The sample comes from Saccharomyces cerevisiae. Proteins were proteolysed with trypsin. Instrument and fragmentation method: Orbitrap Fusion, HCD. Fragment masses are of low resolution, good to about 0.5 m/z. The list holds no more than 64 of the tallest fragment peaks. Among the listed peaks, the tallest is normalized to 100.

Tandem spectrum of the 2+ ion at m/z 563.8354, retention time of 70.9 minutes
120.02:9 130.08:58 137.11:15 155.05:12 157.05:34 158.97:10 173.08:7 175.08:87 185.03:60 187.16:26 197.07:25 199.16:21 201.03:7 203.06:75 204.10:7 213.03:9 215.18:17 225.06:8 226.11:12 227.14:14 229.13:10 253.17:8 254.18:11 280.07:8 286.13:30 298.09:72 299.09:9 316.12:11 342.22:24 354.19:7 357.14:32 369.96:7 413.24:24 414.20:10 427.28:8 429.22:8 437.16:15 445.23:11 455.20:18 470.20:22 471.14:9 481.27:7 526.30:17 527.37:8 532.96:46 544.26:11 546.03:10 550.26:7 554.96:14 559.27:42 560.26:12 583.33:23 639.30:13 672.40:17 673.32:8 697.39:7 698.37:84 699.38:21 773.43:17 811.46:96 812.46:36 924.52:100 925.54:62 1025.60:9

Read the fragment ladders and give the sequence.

From precursor m/z 563.8354 and charge 2+, the neutral mass comes to 1125.656 Da.

y series, read from the C-terminus, beginning at water plus a proton (19.018):
y? 155.05: +136.03 = a stretch that the mass alone does not identify
y? 286.13: +131.08 = M
y? 357.14: +71.01 = A
y? 470.20: +113.06 = L/I
y? 583.33: +113.13 = L/I
y? 698.37: +115.04 = D
y? 811.46: +113.09 = L/I
y? 924.52: +113.06 = L/I
y? 1025.60: +101.08 = T
What remains between the final y ion and the whole peptide (MH+)? 101.06 = T

b series, read from the N-terminus, starting from a proton (1.007):
b2 203.06: +202.05 = a gap that fits A + M, or D + S, or T + T (order open)
b3 316.12: +113.06 = L/I
b4 429.22: +113.10 = L/I
b5 544.26: +115.04 = D

So far the sequence reads TTLLDLLAM(136.03 Da), with masses in place of the unread parts. L is written for L/I.

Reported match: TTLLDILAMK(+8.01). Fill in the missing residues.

K(+8.01) weighs 136.109, for the gap of 136.03.
The whole peptide comes to 1125.656 Da, against 1125.656 measured.

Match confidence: very high, 99%
Ion assignments:
- y1-H2O, 137.11
- y1, 155.05
- a2, 175.08
- b2-H2O, 185.03
- b2, 203.06
- y2, 286.13
- b3-H2O, 298.09
- b3, 316.12
- y3, 357.14
- b4, 429.22
- y4, 470.20
- y4+i, 471.14
- b5-H2O, 526.30
- b5, 544.26
- precursor-H2O²⁺, 554.96
- y5, 583.33
- b6-H2O, 639.30
- y6, 698.37
- y6+i, 699.38
- y7, 811.46
- y7+i, 812.46
- y8, 924.52
- y8+i, 925.54
- y9, 1025.60